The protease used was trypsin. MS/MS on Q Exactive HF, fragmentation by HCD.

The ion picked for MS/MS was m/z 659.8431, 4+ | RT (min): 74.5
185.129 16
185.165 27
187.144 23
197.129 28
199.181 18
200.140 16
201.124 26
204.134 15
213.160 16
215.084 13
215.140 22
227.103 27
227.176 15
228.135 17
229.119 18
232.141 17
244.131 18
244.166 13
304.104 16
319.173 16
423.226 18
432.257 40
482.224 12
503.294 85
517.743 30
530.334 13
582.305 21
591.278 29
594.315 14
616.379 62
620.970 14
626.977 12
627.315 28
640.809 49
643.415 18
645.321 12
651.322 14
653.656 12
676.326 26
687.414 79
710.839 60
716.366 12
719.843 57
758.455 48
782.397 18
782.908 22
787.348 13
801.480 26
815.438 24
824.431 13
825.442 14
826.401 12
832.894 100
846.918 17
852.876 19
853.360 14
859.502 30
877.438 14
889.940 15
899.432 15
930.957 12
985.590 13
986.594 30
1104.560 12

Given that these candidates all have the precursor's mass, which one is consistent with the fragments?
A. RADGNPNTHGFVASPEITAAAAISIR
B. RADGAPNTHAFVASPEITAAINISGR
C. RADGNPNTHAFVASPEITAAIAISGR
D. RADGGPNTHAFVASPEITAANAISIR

Candidate C: RADGNPNTHAFVASPEITAAIAISGR. Per candidate, the matched b and y ions number 2 for A, 3 for B, 16 for C and 0 for D.

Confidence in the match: confident
Peaks accounted for:
185.129 internal AI
187.144 internal IT-CO
197.129 internal IT-H2O
201.124 internal IS
215.140 internal IT
227.103 internal PE
232.141 y2
244.131 internal TAA
319.173 y3
432.257 y4
482.224 b9++
503.294 y5
517.743 b10++
591.278 b11++
616.379 y6
626.977 b18+++
640.809 b12++
676.326 b13++
687.414 y7
710.839 b14-H2O++
719.843 b14++
758.455 y8
832.894 b16++
859.502 y9
930.957 b18-H2O++